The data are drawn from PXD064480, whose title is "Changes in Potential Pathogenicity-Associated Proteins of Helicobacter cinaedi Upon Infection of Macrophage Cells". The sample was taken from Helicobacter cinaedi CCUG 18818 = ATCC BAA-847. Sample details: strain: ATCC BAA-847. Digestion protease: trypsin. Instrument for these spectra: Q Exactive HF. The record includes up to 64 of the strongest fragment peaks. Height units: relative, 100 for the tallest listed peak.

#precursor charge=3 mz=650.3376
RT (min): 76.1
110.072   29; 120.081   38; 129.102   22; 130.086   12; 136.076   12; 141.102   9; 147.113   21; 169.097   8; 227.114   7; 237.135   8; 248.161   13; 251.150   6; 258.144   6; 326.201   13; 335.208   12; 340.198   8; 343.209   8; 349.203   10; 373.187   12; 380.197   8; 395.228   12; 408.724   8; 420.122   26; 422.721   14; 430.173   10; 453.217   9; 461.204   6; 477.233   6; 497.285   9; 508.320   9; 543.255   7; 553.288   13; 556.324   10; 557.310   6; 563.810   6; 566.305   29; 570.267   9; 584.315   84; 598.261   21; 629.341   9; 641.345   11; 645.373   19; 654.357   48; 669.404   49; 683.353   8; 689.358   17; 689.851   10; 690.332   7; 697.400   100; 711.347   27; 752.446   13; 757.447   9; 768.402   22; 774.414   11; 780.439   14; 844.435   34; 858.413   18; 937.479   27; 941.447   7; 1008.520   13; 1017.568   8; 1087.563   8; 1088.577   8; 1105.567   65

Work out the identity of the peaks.
147.113 y1 | 248.161 y2 | 395.228 y3 | 645.373 y5 | 774.414 y6 | 937.479 y7 | 1008.520 y8 | 1105.567 y9 | 553.288 y9 2+ | 683.353 y11 2+ | 343.209 b3 | 497.285 b5 | 584.315 b6 | 697.400 b7 | 349.203 b7 2+ | 844.435 b8 | 422.721 b8 2+ | 129.102 y1-H2O | 130.086 y1-NH3 | 1087.563 y9-H2O | 227.114 b2-NH3 | 566.305 b6-H2O | 340.198 b7-H2O 2+ | 780.439 b8-CH4SO | 556.324 a6 | 669.404 a7 | 141.102 int(PA-CO) | 169.097 int(PA) | 251.150 int(HL) | 258.144 int(GSI) | 430.173 int(YEH) | 461.204 int(PAYE) | 543.255 int(YEHL) | 598.261 int(PAYEH) | 711.347 int(PAYEHL) | 110.072 imm H | 120.081 imm F | 136.076 imm Y

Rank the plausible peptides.
SRVPGSIM(+15.99)PAYEHLFTK [confident, 99%]

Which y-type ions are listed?
y1, y2, y3, y5, y6, y7, y8, y9 and y11.

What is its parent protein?
Cb-type cytochrome C oxidase subunit II (fixO, A0AAI8QI36), residues 127 to 143.

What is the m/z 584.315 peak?
At m/z 584.315 the ion is b6, which denotes the first 6 residues (SRVPGS), charge 1+.

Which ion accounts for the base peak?
Peak at m/z 697.400, assigned b7: the first 7 residues (SRVPGSI), charge 1+.